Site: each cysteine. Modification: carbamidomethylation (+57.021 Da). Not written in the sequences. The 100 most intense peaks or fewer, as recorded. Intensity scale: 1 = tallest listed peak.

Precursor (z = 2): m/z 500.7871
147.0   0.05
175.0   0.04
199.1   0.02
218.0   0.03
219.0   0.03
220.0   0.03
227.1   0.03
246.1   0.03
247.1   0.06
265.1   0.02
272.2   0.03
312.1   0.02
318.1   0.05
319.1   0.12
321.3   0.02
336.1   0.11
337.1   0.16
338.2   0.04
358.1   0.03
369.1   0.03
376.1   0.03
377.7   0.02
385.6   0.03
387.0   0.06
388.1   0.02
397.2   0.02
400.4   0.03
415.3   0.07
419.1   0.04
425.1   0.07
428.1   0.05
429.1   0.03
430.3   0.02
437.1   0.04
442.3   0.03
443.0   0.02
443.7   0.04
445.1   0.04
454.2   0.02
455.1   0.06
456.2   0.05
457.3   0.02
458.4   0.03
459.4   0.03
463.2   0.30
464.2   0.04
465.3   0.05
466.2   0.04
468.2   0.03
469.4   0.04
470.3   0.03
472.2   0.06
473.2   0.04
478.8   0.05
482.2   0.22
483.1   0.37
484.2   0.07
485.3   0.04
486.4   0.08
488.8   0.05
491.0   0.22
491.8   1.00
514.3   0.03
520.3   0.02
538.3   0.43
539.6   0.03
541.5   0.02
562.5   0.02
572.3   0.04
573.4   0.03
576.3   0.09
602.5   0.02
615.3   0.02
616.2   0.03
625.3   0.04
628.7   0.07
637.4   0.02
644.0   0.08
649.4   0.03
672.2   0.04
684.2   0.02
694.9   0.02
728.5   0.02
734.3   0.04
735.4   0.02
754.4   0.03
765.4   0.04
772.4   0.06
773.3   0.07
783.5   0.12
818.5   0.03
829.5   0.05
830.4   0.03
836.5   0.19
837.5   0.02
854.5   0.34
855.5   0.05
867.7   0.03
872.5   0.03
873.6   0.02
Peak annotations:
| m/z | ion |
|---|---|
| 147.0 | y1 +Q |
| 218.0 | y2 +A |
| 319.1 | y3 +T |
| 376.1 | y4 +G |
| 463.2 | y5 +S |
| 576.3 | y6 +I |
| 199.1 | b2 +TP |
| 312.1 | b3 +L |
| 538.3 | b5 +II |
| 625.3 | b6 +S |
| 783.5 | b8 +GT |
| 854.5 | b9 +A |
| 445.1 | y5-H2O |
| 520.3 | b5-H2O |
| 765.4 | b8-H2O |
| 836.5 | b9-H2O |
| 397.2 | a4 |
| 491.8 | parent-H2O++ |
| 464.2 | y5 isotope |
| 837.5 | b9-H2O isotope |
| 855.5 | b9 isotope |
Putative peptide: TPLIISGTAQ
Match probability: 0.99
PTMs: none
Intensity explained: 44%
Bonds covered: 8 of 9
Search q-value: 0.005
Protein match: Protein translocase subunit SecA (secA, A0A7V9Z8A9)
Residues: 219-228
Species: Thermaerobacillus caldiproteolyticus
Measured neutral mass: 999.560 Da
Termini: one end was not made by the enzyme
Order taken from the database: T1-P2

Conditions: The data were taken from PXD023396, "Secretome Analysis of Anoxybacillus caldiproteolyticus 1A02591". Sample origin: Thermaerobacillus caldiproteolyticus. Protein cleavage by trypsin. Instrument and fragmentation method: LTQ Orbitrap Elite, CID. MS2 resolution: low (0.5 m/z tolerance).